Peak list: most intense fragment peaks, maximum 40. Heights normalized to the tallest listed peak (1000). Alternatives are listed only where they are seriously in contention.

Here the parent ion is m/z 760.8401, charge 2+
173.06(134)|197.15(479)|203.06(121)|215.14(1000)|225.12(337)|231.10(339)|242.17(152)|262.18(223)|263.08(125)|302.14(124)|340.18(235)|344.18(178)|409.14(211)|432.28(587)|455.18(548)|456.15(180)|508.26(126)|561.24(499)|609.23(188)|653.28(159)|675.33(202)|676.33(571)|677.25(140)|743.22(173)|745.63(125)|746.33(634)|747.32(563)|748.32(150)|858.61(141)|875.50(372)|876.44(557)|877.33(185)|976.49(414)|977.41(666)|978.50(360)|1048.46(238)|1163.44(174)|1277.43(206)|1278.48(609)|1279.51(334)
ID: ELDDATEAN[Deamidated]EGLSR (0.90)
Theoretical neutral mass: 1519.6638 Da | Mass error: +1.2 ppm | Bonds covered: 10 of 13 | Organism: Homo sapiens | Precursor neutral mass: 1519.666 Da
Annotation: 215.14 is a2, 225.12 is b2-18, 262.18 is y2, 340.18 is b3-18, 432.28 is y4, 455.18 is b4-18, 456.15 is b4-18 isotope, 561.24 is y5, 676.33 is y6, 677.25 is y6 isotope, 747.32 is y7, 748.32 is y7 isotope, 876.44 is y8, 877.33 is y8 isotope, 977.41 is y9, 978.50 is y9 isotope, 1048.46 is y10, 1163.44 is y11, 1278.48 is y12, 1279.51 is y12 isotope

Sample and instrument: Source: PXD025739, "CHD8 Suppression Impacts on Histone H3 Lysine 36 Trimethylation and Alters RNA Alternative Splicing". The sample was taken from Homo sapiens. Recorded for this sample: strain: iPSC-derived neural progenitor line GM8330-8; material: nuclear fraction; treatment: CHD8 immunoprecipitation (antibody NB100-60418, C-terminal); extract: co-immunoprecipitate, in-gel trypsin digest. Enzymatic digestion was performed using trypsin. Fragmentation by HCD; spectra measured on Orbitrap Fusion. Fragment masses are of low resolution, good to about 0.5 m/z.